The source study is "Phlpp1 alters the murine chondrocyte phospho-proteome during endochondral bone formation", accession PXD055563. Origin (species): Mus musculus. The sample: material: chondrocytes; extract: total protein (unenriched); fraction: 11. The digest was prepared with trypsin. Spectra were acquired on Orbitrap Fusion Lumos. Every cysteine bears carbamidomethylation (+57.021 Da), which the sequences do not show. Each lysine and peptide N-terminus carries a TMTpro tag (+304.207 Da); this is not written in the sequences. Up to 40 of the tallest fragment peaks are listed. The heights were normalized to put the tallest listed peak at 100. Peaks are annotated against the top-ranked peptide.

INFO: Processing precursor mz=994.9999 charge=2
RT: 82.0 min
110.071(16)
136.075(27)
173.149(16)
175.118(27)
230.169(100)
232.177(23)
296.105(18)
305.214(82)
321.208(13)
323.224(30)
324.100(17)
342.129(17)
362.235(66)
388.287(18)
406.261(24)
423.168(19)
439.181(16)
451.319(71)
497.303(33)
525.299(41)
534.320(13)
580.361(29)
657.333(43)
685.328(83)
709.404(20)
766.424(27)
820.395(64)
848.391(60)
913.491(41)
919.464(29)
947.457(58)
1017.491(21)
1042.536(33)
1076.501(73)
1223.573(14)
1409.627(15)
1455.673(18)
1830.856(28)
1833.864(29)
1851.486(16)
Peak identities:
| m/z | ion |
|---|---|
| 451.32 | y1 +K |
| 580.36 | y2 +E |
| 709.40 | y3 +E |
| 766.42 | y4 +G |
| 913.49 | y5 +F |
| 1042.54 | y6 +E |
| 362.24 | b1 +G |
| 525.30 | b2 +Y |
| 685.33 | b3 +C |
| 848.39 | b4 +Y |
| 947.46 | b5 +V |
| 1076.50 | b6 +E |
| 1223.57 | b7 +F |
| 1409.63 | b9 +GE |
| 497.30 | a2 |
| 657.33 | a3 |
| 820.40 | a4 |
| 919.46 | a5 |
| 296.11 | internal YC-CO |
| 324.10 | internal YC |
| 423.17 | internal CYV |
| 136.08 | Imm-Y |
| 305.21 | whole tag |
Proposed peptides:
1. GYCYVEFGEEK (0.99)
Elemental formula: C78[13C]14H135N15[15N]4O27S
Calculated mass: 1987.9847 Da
Error: +0.3 ppm
Bond coverage: 10 of 10
From protein: Spliceosome associated factor 3, U4/U6 recycling protein (Sart3, Q9JLI8)
Observed mass: 1987.985 Da